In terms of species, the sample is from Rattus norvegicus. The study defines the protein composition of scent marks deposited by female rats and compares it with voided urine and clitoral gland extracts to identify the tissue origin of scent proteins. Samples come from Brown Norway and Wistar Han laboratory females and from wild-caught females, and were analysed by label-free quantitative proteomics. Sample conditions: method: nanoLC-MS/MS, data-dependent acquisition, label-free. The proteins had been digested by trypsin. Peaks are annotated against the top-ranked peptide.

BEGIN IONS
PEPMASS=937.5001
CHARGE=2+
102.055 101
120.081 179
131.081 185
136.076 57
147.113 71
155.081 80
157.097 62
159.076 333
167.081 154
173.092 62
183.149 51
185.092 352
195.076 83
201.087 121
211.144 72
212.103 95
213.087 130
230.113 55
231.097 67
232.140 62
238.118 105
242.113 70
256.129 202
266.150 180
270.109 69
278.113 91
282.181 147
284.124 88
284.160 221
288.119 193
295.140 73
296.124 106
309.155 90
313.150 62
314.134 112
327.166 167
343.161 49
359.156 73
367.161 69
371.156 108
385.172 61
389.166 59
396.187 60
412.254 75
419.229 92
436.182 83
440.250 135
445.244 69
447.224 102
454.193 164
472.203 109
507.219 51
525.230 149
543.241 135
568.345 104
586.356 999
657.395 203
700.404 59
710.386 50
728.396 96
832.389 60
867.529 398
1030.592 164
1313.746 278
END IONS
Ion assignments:
m/z 147.113: y1 +K
m/z 586.356: y6
m/z 657.395: y7 +A
m/z 867.529: y9 +PL
m/z 1030.592: y10 +Y
m/z 1313.746: y13 +PSV
m/z 159.076: b2 +SA
m/z 288.119: b3 +E
m/z 389.166: b4 +T
m/z 568.345: y6-H2O
m/z 270.109: b3-H2O
m/z 371.156: b4-H2O
m/z 472.203: b5-H2O
m/z 543.241: b6-H2O
m/z 131.081: a2
m/z 155.081: int(PG)
m/z 157.097: int(PS-CO)
m/z 167.081: int(PS-H2O)
m/z 173.092: int(TA)
m/z 183.149: int(PL-CO)
m/z 185.092: int(PS)
m/z 201.087: int(AE)
m/z 211.144: int(PL)
m/z 212.103: int(GTA-H2O)
m/z 213.087: int(ET-H2O)
m/z 230.113: int(GTA)
m/z 231.097: int(ET)
m/z 238.118: int(APS-H2O)
m/z 256.129: int(APS)
m/z 266.150: int(PSV-H2O)
m/z 282.181: int(PLA)
m/z 284.160: int(PSV)
m/z 327.166: int(APGT)
m/z 440.250: int(PGTAL)
m/z 445.244: int(YPLA)
m/z 447.224: int(PSVY)
m/z 102.055: imm(E)
m/z 136.076: imm(Y)
Assignment: SAETTAPSVYPLAPGTALK (confidence 0.99)
Modifications: none
Formula: C84H136N20O28
Bonds covered: 9 of 18
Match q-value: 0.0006
Precursor neutral mass: 1872.986 Da
Order not fixed by the main ion series: S1-A2, T5-A6, P7-V9, P11-L12, P14-L18